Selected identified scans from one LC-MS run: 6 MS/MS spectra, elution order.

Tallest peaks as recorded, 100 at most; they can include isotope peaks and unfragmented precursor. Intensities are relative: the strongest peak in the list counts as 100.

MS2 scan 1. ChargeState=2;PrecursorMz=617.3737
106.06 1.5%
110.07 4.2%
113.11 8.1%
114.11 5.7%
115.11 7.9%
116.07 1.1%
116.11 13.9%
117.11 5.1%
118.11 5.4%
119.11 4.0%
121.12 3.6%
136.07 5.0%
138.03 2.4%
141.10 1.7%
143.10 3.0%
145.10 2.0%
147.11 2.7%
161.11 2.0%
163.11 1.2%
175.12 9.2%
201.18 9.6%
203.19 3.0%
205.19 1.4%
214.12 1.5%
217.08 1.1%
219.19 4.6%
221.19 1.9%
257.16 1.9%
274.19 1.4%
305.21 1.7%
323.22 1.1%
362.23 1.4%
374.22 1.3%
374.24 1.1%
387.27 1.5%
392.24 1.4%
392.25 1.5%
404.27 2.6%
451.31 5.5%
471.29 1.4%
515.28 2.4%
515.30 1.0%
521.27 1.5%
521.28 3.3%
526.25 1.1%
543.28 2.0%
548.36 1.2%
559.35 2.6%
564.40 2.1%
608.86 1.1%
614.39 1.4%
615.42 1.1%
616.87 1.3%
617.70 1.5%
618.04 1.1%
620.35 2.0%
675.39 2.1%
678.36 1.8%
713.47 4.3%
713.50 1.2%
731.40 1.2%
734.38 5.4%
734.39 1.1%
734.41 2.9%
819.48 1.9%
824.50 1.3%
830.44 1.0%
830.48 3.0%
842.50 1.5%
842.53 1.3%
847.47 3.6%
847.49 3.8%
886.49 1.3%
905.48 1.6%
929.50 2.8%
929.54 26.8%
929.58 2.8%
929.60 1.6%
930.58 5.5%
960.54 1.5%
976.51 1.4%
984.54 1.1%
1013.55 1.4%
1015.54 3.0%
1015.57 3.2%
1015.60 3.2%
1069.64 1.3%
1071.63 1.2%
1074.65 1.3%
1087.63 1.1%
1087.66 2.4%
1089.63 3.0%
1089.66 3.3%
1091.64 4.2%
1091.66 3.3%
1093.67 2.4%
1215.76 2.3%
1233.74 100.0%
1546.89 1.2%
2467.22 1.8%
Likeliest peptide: (+304.21)-SEVNLIVR, 90%
Elemental formula: C47[13C]7H96N15[15N]O16
Measured neutral mass: 1232.733 Da
Peak annotations: 175.12 y1+; 274.19 y2+; 387.27 y3+; 614.39 y5+; 713.47 y6+; 842.50 y7+; 521.28 b2+; 620.35 b3+; 734.41 b4+; 847.49 b5+; 257.16 y2-NH3+; 824.50 y7-H2O+; 830.44 b5-NH3+; 819.48 a5+; 608.86 prec-NH3++; 1233.74 prec+; 305.21 intact tag; 113.11 reporter ion; 114.11 reporter ion; 115.11 reporter ion; 116.11 reporter ion; 117.11 reporter ion; 118.11 reporter ion; 119.11 reporter ion; 121.12 reporter ion

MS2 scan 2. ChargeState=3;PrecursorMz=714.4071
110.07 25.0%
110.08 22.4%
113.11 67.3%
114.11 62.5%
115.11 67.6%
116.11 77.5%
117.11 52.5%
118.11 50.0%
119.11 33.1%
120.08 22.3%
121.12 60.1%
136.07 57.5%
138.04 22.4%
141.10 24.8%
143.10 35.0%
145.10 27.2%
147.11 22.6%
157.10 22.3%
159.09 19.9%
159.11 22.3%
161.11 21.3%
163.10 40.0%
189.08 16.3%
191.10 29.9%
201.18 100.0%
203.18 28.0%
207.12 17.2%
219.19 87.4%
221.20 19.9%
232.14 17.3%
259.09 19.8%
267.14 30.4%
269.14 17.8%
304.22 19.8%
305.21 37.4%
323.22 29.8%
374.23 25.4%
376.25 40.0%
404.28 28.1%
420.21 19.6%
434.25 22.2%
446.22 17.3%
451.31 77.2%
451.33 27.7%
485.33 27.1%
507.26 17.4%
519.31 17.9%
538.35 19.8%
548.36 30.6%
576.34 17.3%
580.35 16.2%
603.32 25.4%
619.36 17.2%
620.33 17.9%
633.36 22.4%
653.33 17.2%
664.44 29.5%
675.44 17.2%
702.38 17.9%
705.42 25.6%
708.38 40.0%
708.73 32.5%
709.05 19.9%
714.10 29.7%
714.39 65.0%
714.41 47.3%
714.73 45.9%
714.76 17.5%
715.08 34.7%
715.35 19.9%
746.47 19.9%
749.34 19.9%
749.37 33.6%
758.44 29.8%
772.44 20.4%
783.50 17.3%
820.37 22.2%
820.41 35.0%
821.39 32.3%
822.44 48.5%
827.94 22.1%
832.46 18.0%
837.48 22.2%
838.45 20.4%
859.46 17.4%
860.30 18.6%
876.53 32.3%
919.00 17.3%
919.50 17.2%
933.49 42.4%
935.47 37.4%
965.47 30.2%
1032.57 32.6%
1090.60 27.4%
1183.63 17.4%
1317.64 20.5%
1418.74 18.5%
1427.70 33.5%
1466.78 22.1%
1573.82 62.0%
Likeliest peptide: (+304.21)-SLAVAYQEVPDGRK(+304.21), 90%
Elemental formula: C81[13C]14H157N25[15N]2O28
Measured neutral mass: 2140.199 Da
Peak annotations: 451.31 y1+; 304.22 y2++; 664.44 y3+; 876.53 y5+; 1466.78 y10+; 675.44 b4+; 746.47 b5+; 708.73 prec-NH3+++; 714.41 prec+++; 136.07 imm. Y; 113.11 reporter ion; 114.11 reporter ion; 115.11 reporter ion; 116.11 reporter ion; 117.11 reporter ion; 118.11 reporter ion; 119.11 reporter ion; 121.12 reporter ion

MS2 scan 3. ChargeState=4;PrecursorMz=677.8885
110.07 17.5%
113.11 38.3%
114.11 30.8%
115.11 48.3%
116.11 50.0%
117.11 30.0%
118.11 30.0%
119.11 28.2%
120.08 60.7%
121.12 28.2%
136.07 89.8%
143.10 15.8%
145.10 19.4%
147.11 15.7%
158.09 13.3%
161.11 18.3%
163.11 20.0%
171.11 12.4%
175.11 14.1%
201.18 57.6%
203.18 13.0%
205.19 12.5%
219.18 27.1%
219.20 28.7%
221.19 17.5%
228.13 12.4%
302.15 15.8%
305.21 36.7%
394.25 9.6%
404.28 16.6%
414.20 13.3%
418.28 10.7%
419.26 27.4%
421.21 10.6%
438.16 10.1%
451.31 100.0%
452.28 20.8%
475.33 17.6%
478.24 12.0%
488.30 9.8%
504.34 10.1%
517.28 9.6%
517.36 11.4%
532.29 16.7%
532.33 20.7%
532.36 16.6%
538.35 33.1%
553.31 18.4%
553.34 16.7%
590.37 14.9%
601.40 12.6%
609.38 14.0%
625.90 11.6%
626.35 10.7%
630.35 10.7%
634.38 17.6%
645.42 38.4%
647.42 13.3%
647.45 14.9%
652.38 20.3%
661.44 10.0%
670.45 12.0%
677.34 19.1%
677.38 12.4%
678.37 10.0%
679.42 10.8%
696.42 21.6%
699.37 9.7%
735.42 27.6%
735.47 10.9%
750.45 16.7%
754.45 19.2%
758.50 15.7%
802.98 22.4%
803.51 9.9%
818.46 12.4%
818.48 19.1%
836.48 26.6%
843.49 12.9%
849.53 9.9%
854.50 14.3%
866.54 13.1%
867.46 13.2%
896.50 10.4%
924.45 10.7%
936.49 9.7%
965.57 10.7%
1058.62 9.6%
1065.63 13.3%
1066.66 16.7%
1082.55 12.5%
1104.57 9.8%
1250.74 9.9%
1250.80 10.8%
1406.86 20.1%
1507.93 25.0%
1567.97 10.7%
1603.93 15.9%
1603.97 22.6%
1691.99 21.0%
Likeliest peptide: (+304.21)-FTVTTYSPTGVAITSTGIK(+304.21)R, 90%
Elemental formula: C108[13C]14H202N30[15N]2O36
Measured neutral mass: 2707.525 Da
Peak annotations: 1066.66 y7+; 590.37 y8++; 625.90 y9++; 1406.86 y11+; 1507.93 y12+; 754.45 y12++; 802.98 y13++; 1691.99 y14+; 452.28 b1+; 854.50 b5+; 1104.57 b7+; 158.09 y1-NH3+; 634.38 b3-H2O+; 735.42 b4-H2O+; 836.48 b5-H2O+; 228.13 int. GVA; 136.07 imm. Y; 113.11 reporter ion; 114.11 reporter ion; 115.11 reporter ion; 116.11 reporter ion; 117.11 reporter ion; 118.11 reporter ion; 119.11 reporter ion; 121.12 reporter ion

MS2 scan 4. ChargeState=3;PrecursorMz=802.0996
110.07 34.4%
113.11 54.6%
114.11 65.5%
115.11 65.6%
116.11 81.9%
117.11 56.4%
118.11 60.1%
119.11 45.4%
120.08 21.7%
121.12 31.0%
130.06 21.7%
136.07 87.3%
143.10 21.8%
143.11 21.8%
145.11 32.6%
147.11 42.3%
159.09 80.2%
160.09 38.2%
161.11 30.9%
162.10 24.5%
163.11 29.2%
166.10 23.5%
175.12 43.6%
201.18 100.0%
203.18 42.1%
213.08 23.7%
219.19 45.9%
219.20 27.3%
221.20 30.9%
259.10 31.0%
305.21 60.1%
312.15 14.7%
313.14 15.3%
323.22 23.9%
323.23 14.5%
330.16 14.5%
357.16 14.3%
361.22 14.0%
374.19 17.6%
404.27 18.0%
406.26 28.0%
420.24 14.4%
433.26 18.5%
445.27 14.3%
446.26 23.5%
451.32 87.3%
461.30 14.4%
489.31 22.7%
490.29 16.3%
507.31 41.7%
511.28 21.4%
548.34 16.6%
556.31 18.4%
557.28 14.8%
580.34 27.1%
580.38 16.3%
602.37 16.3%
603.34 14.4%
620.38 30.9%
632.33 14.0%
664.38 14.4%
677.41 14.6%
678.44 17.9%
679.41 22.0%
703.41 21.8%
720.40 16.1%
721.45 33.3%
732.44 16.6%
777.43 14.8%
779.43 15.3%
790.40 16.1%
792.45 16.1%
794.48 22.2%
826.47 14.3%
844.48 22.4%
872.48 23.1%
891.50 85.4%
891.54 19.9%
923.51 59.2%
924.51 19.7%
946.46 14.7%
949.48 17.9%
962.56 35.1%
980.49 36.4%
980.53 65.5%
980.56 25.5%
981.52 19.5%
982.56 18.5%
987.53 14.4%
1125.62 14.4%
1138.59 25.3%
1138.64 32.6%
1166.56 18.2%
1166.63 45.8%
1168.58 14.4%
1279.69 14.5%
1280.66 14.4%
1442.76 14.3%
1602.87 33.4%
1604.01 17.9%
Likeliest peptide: (+304.21)-TTITSDGWIYAPDVEK(+304.21), 99%
Elemental formula: C95[13C]14H170N24[15N]2O34
Measured neutral mass: 2403.277 Da
Peak annotations: 451.32 y1+; 891.50 y5+; 446.26 y5++; 962.56 y6+; 1125.62 y7+; 949.48 y14++; 406.26 b1+; 507.31 b2+; 620.38 b3+; 721.45 b4+; 923.51 b6+; 980.53 b7+; 1166.63 b8+; 1279.69 b9+; 1442.76 b10+; 777.43 y4-NH3+; 790.40 y11-NH3++; 602.37 b3-H2O+; 136.07 imm. Y; 159.09 imm. W; 113.11 reporter ion; 114.11 reporter ion; 115.11 reporter ion; 116.11 reporter ion; 117.11 reporter ion; 118.11 reporter ion; 119.11 reporter ion; 121.12 reporter ion

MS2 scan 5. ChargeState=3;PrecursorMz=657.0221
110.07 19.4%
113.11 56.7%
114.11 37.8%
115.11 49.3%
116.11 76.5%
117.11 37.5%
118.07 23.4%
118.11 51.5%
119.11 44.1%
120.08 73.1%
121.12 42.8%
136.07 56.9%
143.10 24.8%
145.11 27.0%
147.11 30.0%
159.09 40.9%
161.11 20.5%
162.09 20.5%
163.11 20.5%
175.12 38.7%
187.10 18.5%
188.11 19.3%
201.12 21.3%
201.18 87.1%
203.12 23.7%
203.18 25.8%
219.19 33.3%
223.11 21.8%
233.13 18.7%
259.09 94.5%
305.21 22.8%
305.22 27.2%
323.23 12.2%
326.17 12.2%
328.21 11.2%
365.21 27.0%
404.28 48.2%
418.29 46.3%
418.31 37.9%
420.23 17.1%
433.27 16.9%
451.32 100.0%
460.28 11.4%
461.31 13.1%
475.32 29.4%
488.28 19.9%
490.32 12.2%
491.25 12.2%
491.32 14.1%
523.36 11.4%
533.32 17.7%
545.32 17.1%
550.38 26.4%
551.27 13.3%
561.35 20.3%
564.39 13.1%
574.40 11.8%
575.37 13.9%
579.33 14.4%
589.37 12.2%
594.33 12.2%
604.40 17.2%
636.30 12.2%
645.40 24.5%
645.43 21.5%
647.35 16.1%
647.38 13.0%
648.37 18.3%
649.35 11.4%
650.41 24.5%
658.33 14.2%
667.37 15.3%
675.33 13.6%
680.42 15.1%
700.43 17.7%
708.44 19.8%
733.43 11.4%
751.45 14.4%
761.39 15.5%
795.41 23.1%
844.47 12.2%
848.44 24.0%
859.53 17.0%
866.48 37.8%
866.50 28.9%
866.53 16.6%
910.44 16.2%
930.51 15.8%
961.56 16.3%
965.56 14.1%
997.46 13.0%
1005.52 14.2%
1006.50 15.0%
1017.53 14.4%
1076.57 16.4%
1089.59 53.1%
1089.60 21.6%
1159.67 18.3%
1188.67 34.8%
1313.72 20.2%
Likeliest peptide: (+304.21)-IGVAVDLSDESAYAVR, 90%
Elemental formula: C79[13C]7H141N22[15N]O29
Measured neutral mass: 1968.044 Da
Peak annotations: 175.12 y1+; 579.33 y5+; 795.41 y7+; 910.44 y8+; 997.46 y9+; 418.31 b1+; 475.32 b2+; 574.40 b3+; 645.43 b4+; 859.53 b6+; 328.21 y3-NH3+; 491.25 y4-NH3+; 136.07 imm. Y; 113.11 reporter ion; 114.11 reporter ion; 115.11 reporter ion; 116.11 reporter ion; 117.11 reporter ion; 118.11 reporter ion; 119.11 reporter ion; 121.12 reporter ion

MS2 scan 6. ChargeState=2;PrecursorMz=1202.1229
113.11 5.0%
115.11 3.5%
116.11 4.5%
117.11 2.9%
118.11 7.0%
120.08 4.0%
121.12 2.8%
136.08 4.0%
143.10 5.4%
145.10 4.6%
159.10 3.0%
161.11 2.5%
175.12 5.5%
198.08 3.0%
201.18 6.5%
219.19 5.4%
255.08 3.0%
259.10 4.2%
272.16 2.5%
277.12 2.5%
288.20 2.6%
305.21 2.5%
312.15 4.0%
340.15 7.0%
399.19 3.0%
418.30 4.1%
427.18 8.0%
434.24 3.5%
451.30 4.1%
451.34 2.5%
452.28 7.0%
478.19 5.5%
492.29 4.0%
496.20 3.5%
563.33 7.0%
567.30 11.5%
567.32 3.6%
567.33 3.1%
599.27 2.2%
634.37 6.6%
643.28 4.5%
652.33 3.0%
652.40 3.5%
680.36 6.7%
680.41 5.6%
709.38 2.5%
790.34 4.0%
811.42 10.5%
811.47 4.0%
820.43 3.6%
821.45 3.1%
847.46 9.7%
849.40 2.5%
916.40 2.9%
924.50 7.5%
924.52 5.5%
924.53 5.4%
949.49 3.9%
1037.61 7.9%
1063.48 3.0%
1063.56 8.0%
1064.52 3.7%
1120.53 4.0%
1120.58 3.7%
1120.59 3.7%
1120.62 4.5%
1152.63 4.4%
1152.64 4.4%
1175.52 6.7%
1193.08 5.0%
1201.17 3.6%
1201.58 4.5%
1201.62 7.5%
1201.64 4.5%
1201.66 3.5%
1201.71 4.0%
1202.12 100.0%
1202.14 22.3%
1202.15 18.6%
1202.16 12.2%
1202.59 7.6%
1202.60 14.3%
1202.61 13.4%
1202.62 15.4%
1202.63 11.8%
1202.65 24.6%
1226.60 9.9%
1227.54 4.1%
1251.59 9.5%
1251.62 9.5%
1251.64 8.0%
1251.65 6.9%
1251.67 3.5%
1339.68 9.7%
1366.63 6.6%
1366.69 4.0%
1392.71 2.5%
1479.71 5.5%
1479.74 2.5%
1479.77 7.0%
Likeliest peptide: (+304.21)-FDLMLLDMGSEGQVAGLFR, 99%
Elemental formula: C100[13C]7H171N26[15N]O31S2
Measured neutral mass: 2402.231 Da
Peak annotations: 175.12 y1+; 492.29 y4+; 563.33 y5+; 1063.56 y10+; 1120.58 y11+; 1251.62 y12+; 1366.63 y13+; 1479.74 y14+; 452.28 b1+; 811.42 b4+; 924.52 b5+; 1037.61 b6+; 1152.63 b7+; 652.40 a3+; 305.21 intact tag; 113.11 reporter ion; 115.11 reporter ion; 116.11 reporter ion; 117.11 reporter ion; 118.11 reporter ion; 121.12 reporter ion

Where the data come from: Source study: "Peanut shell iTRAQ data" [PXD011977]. Sample origin: Arachis hypogaea. iTRAQ-labelled peptides pooled, fractionated by high-pH (pH 9.8) reversed-phase HPLC on a Prominence system, fractions analysed on a TripleTOF 5600. Sample conditions: run type: fraction series; material: shell; extract: high-pH reversed-phase peptide fraction; itraq channels: mixed treatment conditions. The digest was prepared with trypsin. Data were collected on TripleTOF 5600.